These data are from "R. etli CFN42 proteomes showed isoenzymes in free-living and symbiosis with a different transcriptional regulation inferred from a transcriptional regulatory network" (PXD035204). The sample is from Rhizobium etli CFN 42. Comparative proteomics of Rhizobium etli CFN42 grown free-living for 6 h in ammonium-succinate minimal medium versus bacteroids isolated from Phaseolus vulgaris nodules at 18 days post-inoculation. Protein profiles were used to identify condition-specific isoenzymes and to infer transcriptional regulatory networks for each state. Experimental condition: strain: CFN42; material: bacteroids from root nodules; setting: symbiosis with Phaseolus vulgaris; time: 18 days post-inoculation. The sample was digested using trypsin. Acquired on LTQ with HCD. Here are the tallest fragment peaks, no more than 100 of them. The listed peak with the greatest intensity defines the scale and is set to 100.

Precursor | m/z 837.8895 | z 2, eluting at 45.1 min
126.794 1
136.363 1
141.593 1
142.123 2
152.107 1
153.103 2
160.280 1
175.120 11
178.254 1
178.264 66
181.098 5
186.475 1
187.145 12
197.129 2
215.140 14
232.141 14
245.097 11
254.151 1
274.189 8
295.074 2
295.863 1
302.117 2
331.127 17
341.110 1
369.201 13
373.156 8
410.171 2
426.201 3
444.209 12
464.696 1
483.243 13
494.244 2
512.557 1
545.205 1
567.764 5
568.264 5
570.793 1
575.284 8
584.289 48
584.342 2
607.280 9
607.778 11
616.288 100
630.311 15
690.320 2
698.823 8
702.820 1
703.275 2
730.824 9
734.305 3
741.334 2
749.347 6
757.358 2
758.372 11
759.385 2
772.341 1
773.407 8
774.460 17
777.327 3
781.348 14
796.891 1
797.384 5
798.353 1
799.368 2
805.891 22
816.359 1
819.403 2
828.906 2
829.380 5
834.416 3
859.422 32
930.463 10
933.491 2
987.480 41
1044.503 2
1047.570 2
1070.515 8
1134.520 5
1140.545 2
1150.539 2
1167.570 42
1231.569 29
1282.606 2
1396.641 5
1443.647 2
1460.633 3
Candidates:
1. ITGGDPM(ox)GATQFNHGR	almost certain
Calculated mass: 1673.7580 Da
Error: +3.8 ppm
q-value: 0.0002
Protein's organism: Rhizobium etli
Neutral mass: 1673.764 Da
Order not shown by the fragments: G3-D5
Labelled peaks:
175.12 y1
187.15 a2
197.13 b2-H2O
215.14 b2
232.14 y2
245.10 internal PM(ox)
254.15 b3-H2O
302.12 internal PM(ox)G
331.13 internal TGGD
369.20 y3
373.16 internal PM(ox)GA
426.20 b5-H2O
444.21 b5
483.24 y4
494.24 y9^2
567.76 y10^2
568.26 y10^2 M+1
584.29 y11-CH4SO^2
607.28 y11-H2O^2
607.78 y11-NH3^2
616.29 y11^2
630.31 y5
698.82 y14-CH4SO^2
730.82 y14^2
749.35 y15-CH4SO^2
758.37 y6
772.34 y15-H2O^2
781.35 y15^2
798.35 b9-H2O
805.89 parent-CH4SO^2
816.36 b9
829.38 parent-NH3^2
859.42 y7
930.46 y8
987.48 y9
1070.52 y10-CH4SO
1134.52 y10
1167.57 y11-CH4SO
1231.57 y11
1282.61 y12-CH4SO
1396.64 y14-CH4SO
1443.65 b14
1460.63 y14